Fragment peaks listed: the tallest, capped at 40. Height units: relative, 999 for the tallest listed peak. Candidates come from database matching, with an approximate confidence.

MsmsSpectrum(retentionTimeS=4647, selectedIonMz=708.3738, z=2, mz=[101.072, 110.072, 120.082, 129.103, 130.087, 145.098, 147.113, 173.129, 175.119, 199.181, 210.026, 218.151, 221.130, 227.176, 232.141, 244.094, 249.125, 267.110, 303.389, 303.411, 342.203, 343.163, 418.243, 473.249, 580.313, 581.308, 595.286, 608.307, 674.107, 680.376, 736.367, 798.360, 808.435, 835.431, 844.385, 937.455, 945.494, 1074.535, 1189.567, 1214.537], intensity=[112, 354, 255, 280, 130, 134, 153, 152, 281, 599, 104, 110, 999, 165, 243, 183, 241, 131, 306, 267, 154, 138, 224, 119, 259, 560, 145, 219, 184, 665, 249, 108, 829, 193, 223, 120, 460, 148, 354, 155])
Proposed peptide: LLDEHQVYSVGR
ID confidence: very strong
PTMs: none | Formula: C62H98N18O20 | Calculated mass: 1414.7205 Da | Cleavages seen: 9 of 11 | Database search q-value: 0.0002 | Species: Drosophila melanogaster
Peak labels: 808.435 = y7, 680.376 = y6, 199.181 = a2, 581.308 = y5, 945.494 = y8, 110.072 = Imm-H, 1189.567 = y10, 175.119 = y1, 580.313 = a5, 736.367 = b6, 232.141 = y2, 418.243 = y4, 608.307 = b5, 835.431 = b7, 227.176 = b2, 342.203 = b3, 1074.535 = y9, 595.286 = y10^2+, 267.110 = int EH, 473.249 = y8^2+, 101.072 = Imm-Q

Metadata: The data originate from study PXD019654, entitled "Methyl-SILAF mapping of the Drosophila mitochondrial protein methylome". The sample is from Drosophila melanogaster. The proteins had been digested by trypsin. The technique used to fragment the peptides was HCD.